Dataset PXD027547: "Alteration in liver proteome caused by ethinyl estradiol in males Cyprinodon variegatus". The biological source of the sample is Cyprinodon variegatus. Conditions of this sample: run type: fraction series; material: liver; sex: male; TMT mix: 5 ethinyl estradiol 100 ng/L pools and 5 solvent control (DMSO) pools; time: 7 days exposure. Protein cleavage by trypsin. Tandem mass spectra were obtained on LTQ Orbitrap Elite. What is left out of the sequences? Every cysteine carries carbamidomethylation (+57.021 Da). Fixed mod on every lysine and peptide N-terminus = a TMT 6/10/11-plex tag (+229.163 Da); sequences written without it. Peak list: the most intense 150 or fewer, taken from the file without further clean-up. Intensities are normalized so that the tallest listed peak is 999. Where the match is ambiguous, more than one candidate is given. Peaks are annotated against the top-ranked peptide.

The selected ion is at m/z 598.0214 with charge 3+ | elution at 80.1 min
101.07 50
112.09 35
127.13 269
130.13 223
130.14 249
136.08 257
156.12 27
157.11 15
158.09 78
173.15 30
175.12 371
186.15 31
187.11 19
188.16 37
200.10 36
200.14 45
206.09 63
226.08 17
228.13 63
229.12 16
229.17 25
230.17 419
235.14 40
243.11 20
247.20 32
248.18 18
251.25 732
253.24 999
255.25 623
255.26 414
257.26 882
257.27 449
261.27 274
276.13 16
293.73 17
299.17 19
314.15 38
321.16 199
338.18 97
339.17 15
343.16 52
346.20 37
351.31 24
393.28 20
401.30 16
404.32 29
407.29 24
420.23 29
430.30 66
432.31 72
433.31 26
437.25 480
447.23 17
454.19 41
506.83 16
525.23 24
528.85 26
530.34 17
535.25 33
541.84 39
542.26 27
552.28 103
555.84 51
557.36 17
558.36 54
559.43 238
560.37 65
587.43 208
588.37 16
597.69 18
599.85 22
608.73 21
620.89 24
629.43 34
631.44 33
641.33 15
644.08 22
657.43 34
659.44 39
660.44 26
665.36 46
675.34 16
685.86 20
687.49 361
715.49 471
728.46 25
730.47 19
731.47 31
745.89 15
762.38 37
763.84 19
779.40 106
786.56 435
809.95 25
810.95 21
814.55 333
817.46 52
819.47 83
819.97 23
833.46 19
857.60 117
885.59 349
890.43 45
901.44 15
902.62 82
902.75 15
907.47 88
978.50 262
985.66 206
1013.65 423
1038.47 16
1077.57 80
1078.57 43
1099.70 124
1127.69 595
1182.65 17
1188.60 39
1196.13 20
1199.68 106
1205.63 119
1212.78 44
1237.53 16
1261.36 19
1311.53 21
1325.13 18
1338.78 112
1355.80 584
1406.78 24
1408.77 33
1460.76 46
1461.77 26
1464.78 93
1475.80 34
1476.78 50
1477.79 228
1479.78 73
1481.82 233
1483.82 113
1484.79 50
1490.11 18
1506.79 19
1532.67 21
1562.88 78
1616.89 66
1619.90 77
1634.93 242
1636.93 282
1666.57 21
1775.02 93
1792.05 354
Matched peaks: y1 at 175.12 | y2 at 338.18 | y3 at 437.25 | y4 at 552.28 | y5 at 665.36 | y6 at 779.40 | y7 at 907.47 | y8 at 978.50 | y9 at 1077.57 | y10 at 1205.63 | b1 at 587.43 | b2 at 715.49 | b3 at 814.55 | b4 at 885.59 | b5 at 1013.65 | b6 at 1127.69 | b7++ at 620.89 | b8 at 1355.80 | y1-H2O at 157.11 | y1-NH3 at 158.09 | y2-NH3 at 321.16 | y3-NH3 at 420.23 | y4-NH3 at 535.25 | y6-NH3 at 762.38 | y7-NH3 at 890.43 | y10-NH3 at 1188.60 | b6-NH3++ at 555.84 | b8-NH3 at 1338.78 | a1 at 559.43 | a2 at 687.49 | a3 at 786.56 | a4 at 857.60 | a5 at 985.66 | a6 at 1099.70 | parent at 1792.05 | internal AQ at 200.10 | internal QV-CO at 200.14 | internal QV at 228.13 | internal LD at 229.12 | internal QN at 243.11 | internal QVA at 299.17 | internal AQN at 314.15 | internal NLD at 343.16 | imm. Q at 101.07 | imm. R-NH3 at 112.09 | imm. Y at 136.08 | intact tag at 230.17 | reporter at 127.13 | reporter at 130.13 | reporter at 130.14
Call: KQVAQNLDVYR, 0.99
Formula: C74[13C]8H136N20[15N]2O22; Monoisotopic mass: 1791.0409 Da; Precursor mass error: +0.8 ppm; Matched intensity: 52%; Backbone bonds with an ion: 10 of 10; Observed mass: 1791.042 Da